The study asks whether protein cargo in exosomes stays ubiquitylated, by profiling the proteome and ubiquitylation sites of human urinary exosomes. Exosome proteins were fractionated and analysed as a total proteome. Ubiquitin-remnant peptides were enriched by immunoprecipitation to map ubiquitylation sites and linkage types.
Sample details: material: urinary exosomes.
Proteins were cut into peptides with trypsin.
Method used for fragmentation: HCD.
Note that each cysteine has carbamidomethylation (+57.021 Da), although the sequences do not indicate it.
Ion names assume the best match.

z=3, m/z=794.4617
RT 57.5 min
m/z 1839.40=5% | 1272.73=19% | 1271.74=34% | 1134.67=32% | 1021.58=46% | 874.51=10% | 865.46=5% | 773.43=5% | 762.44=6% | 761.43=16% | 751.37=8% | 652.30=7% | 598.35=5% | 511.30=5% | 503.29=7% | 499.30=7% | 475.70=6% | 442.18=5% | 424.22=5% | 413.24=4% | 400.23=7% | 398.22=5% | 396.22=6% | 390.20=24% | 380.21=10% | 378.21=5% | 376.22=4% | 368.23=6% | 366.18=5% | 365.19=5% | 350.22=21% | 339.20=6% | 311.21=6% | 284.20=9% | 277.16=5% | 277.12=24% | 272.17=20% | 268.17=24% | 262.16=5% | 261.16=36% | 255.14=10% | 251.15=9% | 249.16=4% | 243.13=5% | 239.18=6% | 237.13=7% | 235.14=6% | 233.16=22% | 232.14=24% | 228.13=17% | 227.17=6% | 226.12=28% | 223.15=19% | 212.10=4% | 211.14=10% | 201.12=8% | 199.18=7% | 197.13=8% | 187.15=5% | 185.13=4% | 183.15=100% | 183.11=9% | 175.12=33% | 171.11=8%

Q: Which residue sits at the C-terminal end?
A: Residue: arginine (R).

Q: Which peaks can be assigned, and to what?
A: 175.12 y1, 272.17 y2, 400.23 y3, 499.30 y4, 761.43 y6, 874.51 y7, 1021.58 y8, 511.30 y8(2+), 1134.67 y9, 1271.74 y10, 226.12 b3, 339.20 b4, 396.22 b5, 255.14 y2-NH3, 378.21 b5-H2O, 311.21 a4, 368.23 a5, 268.17 internal GPI, 284.20 internal IGI, 350.22 internal LVH, 376.22 internal LYV, 390.20 internal LFE, 398.22 internal HIF, 503.29 internal ILFE

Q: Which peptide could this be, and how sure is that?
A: {"AGPIGILFELVHIFLYVVQPR": 0.99}

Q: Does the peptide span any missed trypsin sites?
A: None were missed.

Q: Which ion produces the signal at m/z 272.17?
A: m/z 272.17 represents y2, namely the last 2 residues (PR), charge 1+.

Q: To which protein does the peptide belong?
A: Prominin-1 (PROM1, O43490), residues 49 to 69.

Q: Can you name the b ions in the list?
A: b3, b4 and b5.